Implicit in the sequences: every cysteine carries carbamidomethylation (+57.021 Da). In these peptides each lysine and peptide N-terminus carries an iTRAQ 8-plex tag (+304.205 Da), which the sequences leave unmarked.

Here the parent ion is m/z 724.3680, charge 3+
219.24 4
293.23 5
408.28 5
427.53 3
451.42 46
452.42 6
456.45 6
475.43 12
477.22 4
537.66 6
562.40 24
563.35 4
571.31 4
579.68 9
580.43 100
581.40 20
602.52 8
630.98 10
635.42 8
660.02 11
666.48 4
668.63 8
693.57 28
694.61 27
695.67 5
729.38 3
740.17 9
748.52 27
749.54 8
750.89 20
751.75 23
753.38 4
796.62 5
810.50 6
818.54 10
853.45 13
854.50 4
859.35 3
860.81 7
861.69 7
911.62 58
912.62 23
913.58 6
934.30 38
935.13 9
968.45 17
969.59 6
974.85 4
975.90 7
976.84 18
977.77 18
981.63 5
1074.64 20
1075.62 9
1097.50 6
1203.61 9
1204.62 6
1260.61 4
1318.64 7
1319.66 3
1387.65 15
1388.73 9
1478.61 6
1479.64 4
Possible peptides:
1. GLCLYYEDCIEK - firm
Modified residues: only the fixed ones | Theoretical neutral mass: 2170.0900 Da | Precursor mass error: -3.6 ppm | Explained intensity: 64% | Protein match: DnaJ homolog subfamily C member 7 (Dnajc7, A0A0G2K435) | Location: 302-313 | Order not fixed by the main ion series: G1-L2
Assignments:
y1 +K	451.42
y2 +E	580.43
y3 +I	693.57
y4 +C	853.45
y4^2	427.53
y5 +D	968.45
y6 +E	1097.50
y7 +Y	1260.61
y7^2	630.98
b2 +GL	475.43
b3 +C	635.42
b4 +L	748.52
b5 +Y	911.62
b6 +Y	1074.64
b7 +E	1203.61
b7^2	602.52
b8 +D	1318.64
b8^2	660.02
b9 +C	1478.61
b9^2	740.17
b10^2 +I	796.62
y2-H2O	562.40
y1 13C	452.42
y2-H2O 13C	563.35
y2 13C	581.40
b4 13C	749.54
y4 13C	854.50
b5 13C	912.62
y5 13C	969.59
b6 13C	1075.62
b7 13C	1204.62
b8 13C	1319.66
b9 13C	1479.64

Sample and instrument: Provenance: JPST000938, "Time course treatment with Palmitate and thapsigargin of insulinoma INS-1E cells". Sample: Rattus rattus. Experimental condition: material: INS-1E insulinoma cells; strain: INS-1E. Enzymatic digestion was performed using trypsin. MS/MS on LTQ Orbitrap Velos, fragmentation by CID. MS2 resolution: low (0.5 m/z tolerance).